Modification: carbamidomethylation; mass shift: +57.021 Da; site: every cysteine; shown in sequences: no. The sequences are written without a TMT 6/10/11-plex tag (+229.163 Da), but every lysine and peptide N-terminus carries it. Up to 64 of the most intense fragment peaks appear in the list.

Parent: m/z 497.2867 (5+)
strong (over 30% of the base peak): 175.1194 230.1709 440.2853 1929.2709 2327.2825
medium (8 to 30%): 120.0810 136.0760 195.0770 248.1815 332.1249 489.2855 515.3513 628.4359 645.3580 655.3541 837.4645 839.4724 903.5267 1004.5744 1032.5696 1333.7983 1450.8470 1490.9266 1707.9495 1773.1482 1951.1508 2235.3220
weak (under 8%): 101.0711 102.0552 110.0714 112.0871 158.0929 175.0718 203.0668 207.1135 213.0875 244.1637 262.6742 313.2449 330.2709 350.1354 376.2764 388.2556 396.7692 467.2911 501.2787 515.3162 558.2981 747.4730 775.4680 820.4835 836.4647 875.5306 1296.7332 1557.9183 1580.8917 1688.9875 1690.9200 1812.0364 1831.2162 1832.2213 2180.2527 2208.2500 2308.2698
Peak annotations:
- imm(Q), 101.0711
- imm(E), 102.0552
- imm(R-NH3), 112.0871
- imm(F), 120.0810
- y1-NH3, 158.0929
- y1, 175.1194
- whole tag, 230.1709
- y4, 501.2787
- b2, 515.3162
- y5, 558.2981
- b3-NH3, 645.3580
- y6, 655.3541
- a4, 747.4730
- b4, 775.4680
- a5, 875.5306
- b5, 903.5267
- a6, 1004.5744
- b6, 1032.5696
- y11, 1450.8470
- b9, 1557.9183
- y13-NH3, 1690.9200
- y13, 1707.9495
Best candidate: REFIQEPAKNRPGPQTR 0.99
Modified residues: only the fixed ones; Formula: C103[13C]8H182N32[15N]2O30; Precursor mass error: +0.0 ppm; Matched intensity: 34%; Protein match: Protein arginine N-methyltransferase 5 (PRMT5, O14744); Location: 52-68; Species: Homo sapiens; Neutral mass: 2481.397 Da; Order not shown by the fragments: R1-E2, F3-I4, P7-K9, N10-R11, P14-T16

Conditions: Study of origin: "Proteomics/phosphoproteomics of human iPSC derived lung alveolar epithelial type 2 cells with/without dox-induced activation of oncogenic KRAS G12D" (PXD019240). The sample derives from Homo sapiens. Conditions of this sample: strain: iPSC line with NKX2-1 GFP and SFTPC tdTomato reporters; material: iPSC-derived alveolar epithelial type 2 cells; genotype: doxycycline-inducible KRAS G12D in AAVS1; extract: whole proteome; tmt mix: doxycycline vs vehicle. Proteolysis: trypsin. Acquisition was done on Q Exactive HF-X. Fragment peaks have been charge-reduced to 1+ wherever their charge could be determined.